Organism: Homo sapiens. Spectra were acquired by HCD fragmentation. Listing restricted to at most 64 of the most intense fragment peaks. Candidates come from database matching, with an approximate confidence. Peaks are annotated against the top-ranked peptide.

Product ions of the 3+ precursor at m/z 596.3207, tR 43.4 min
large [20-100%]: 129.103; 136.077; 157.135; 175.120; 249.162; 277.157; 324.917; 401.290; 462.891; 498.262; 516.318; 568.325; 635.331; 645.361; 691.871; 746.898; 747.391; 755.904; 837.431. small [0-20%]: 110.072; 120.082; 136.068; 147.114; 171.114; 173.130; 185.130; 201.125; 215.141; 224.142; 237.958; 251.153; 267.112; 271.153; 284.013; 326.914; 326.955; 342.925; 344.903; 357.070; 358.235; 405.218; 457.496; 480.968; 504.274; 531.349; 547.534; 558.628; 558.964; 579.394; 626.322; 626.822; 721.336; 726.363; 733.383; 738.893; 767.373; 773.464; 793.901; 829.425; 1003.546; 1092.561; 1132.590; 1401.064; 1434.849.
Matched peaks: 110.072 imm H, 136.077 imm Y, 175.120 y1, 249.162 a2, 251.153 LH internal, 267.112 HE internal, 277.157 b2, 401.290 y3, 405.218 b3, 516.318 y4, 558.628 y13³⁺, 626.322 y10-H2O²⁺, 626.822 y10-NH3²⁺, 635.331 y10²⁺, 645.361 y5, 691.871 y11²⁺, 746.898 y12-H2O²⁺, 747.391 y12-NH3²⁺, 755.904 y12²⁺, 767.373 b6-NH3, 773.464 y6, 837.431 y13²⁺, 1003.546 y8, 1132.590 y9
What it could be:
- LYQLHETEKEDLIR - 99%
Mods: none
Formula: C79H127N21O26
Calculated mass: 1785.9261 Da
Precursor error: +7.9 ppm
Matched intensity: 63%
Bonds covered: 11 of 13